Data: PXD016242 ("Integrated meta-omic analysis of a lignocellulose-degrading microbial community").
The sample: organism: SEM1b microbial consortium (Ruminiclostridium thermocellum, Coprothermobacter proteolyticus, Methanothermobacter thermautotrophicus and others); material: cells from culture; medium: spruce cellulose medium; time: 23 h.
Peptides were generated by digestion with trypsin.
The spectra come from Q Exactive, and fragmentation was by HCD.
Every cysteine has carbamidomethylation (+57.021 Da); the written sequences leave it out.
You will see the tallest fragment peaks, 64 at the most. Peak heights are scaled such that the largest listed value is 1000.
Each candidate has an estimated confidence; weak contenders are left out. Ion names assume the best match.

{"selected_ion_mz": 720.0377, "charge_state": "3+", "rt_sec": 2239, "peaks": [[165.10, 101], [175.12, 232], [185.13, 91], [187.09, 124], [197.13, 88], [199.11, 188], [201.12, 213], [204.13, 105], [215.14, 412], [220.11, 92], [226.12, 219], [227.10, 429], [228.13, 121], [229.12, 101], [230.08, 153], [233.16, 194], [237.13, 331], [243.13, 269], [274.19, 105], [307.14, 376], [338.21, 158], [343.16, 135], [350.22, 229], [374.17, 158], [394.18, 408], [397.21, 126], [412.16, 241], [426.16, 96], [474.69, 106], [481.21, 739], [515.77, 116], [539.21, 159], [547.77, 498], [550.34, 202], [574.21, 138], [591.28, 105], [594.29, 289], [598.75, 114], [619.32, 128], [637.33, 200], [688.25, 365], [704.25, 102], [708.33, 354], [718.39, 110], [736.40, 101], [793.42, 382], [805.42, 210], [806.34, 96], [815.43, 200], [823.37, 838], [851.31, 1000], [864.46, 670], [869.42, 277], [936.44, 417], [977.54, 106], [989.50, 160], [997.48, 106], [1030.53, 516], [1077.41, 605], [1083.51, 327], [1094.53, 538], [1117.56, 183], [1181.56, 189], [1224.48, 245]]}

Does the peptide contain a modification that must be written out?
Yep: oxidation on M15.

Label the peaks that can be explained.
175.12 [y1] | 228.13 [int. VGA] | 237.13 [b2] | 274.19 [y2] | 350.22 [b3] | 397.21 [b8++] | 515.77 [y9-CH4SO++] | 547.77 [y9++] | 550.34 [y4] | 591.28 [y10++] | 619.32 [b6-H2O] | 637.33 [b6] | 718.39 [b7-H2O] | 736.40 [b7] | 793.42 [b8] | 805.42 [y7-CH4SO] | 864.46 [b9] | 869.42 [y7] | 977.54 [b10] | 997.48 [y8] | 1030.53 [y9-CH4SO] | 1094.53 [y9] | 1117.56 [y10-CH4SO] | 1181.56 [y10]

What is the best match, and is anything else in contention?
VHIADTVGAISPQGM(ox)DYLVR
Probability: 99%
Another precursor seems to contribute: FCEHNYPEFLDNLSSCK/3 at m/z 720.65, with 307.14 [y2] | 394.18 [y3] | 481.21 [y4] | 574.21 [b4] | 594.29 [y5] | 688.25 [b5] | 708.33 [y6] | 823.37 [y7] | 851.31 [b6] | 936.44 [y8] | 1077.41 [b8] | 1083.51 [y9] | 1224.48 [b9]